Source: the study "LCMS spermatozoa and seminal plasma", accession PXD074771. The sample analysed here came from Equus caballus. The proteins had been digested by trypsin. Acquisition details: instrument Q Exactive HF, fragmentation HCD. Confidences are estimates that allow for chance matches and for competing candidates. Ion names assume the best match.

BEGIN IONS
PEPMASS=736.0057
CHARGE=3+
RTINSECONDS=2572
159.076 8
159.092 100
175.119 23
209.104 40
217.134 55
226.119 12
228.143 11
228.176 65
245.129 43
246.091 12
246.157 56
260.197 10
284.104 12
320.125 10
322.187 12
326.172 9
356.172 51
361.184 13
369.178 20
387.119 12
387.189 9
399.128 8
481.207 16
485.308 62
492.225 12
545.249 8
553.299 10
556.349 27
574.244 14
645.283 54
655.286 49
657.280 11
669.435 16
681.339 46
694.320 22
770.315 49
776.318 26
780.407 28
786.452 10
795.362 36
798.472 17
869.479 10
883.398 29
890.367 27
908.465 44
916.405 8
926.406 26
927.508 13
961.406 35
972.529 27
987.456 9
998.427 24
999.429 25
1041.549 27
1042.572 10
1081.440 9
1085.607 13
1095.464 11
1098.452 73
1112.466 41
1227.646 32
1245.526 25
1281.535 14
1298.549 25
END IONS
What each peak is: [(175.119, "y1+"), (246.157, "y2+"), (361.184, "y3+"), (492.225, "y4+"), (655.286, "y5+"), (770.315, "y6+"), (883.398, "y7+"), (998.427, "y8+"), (1112.466, "y9+"), (1298.549, "y10+"), (209.104, "b2+"), (356.172, "b3+"), (681.339, "b6+"), (780.407, "b7+"), (908.465, "b8+"), (1281.535, "y10-NH3+"), (326.172, "internal PLD"), (553.299, "internal PLDVQ"), (159.092, "imm W"), (999.429, "y8+ M+1")]
Proposed peptide: AHFPLDVQWNDLDYMDAR
Confidence: 99%
Mods: none; Molecular formula: C99H140N26O30S; Calculated monoisotopic mass: 2204.9949 Da; Error: +0.2 ppm; Intensity explained: 41%; Cleavages seen: 14 of 17; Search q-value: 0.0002; Source protein: Lysosomal alpha-glucosidase (GAA, F6W5W1); Species: Equus caballus; Neutral mass: 2204.995 Da
Likely interfering peptide: HGFTMAMNAFGDMTNEEFR [z=3] - y2+ 322.187, b5+ 574.244, b6+ 645.283, y5+ 694.320, b7+ 776.318, y6+ 795.362, b8+ 890.367, y7+ 926.406, b9+ 961.406, y9+ 1098.452, y10+ 1245.526